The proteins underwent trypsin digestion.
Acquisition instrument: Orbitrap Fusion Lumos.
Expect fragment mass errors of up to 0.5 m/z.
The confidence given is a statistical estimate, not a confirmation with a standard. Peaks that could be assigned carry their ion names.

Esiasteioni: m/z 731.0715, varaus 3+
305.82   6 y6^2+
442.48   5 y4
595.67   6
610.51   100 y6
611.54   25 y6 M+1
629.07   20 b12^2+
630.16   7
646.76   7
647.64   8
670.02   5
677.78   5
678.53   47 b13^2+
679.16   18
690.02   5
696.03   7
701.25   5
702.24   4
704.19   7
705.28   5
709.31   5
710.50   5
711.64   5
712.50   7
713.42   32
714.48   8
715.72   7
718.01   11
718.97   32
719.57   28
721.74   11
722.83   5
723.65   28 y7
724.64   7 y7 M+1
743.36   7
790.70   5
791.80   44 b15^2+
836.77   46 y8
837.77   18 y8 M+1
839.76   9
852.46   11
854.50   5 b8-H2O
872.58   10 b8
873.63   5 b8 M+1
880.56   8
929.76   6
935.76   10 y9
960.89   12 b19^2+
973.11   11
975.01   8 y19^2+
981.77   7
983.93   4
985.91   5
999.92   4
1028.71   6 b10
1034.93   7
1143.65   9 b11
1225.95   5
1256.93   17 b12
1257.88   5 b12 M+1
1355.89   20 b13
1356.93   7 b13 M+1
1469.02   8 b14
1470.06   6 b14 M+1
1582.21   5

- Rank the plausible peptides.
  1. DQLDSALEGVDLVIIPAGIPR, probability 99%

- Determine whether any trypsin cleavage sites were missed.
  None were missed.